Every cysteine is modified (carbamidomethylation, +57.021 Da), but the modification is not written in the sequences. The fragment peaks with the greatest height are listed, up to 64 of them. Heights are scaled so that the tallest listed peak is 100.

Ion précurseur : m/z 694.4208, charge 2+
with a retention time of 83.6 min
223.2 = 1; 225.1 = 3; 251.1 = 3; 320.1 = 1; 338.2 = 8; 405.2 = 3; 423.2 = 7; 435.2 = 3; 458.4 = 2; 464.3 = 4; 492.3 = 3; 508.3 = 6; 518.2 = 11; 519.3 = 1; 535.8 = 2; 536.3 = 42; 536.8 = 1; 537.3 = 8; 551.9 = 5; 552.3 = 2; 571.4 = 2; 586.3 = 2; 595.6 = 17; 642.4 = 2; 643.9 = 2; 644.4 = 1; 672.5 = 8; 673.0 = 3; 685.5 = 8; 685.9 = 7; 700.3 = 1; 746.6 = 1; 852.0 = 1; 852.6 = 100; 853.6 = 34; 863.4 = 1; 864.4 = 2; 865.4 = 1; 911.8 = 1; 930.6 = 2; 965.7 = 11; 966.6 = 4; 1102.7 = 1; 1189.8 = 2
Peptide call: TPSHIPIALGIIR
Conf.: 99%
Mods: none | Elemental formula: C64H110N18O16 | Theoretical neutral mass: 1386.8347 Da | Mass error: -5.5 ppm | Share of listed intensity explained: 77% | Backbone bonds with an ion: 6 of 12 | Taxon: Prymnesium parvum | Neutral mass: 1386.827 Da | Order not shown by the fragments: T1-P2, P6-A8, G10-R13
Matched peaks:
m/z 405.2: b4-H2O
m/z 423.2: b4
m/z 508.3: a5
m/z 518.2: b5-H2O
m/z 519.3: b5-H2O M+1
m/z 536.3: b5
m/z 551.9: y10^2+
m/z 571.4: y5
m/z 595.6: y11^2+
m/z 685.5: parent-H2O^2+
m/z 852.6: y8
m/z 853.6: y8 M+1
m/z 930.6: b9
m/z 965.7: y9
m/z 966.6: y9 M+1
m/z 1189.8: y11

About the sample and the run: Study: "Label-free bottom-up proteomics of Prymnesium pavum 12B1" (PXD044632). Origin (species): Prymnesium parvum. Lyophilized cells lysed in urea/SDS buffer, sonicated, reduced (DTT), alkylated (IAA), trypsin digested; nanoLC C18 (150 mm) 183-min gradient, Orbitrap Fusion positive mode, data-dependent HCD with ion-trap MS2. Protein cleavage by trypsin. Precursors were fragmented using CID; instrument: Orbitrap Fusion. Fragment masses are of low resolution, good to about 0.5 m/z.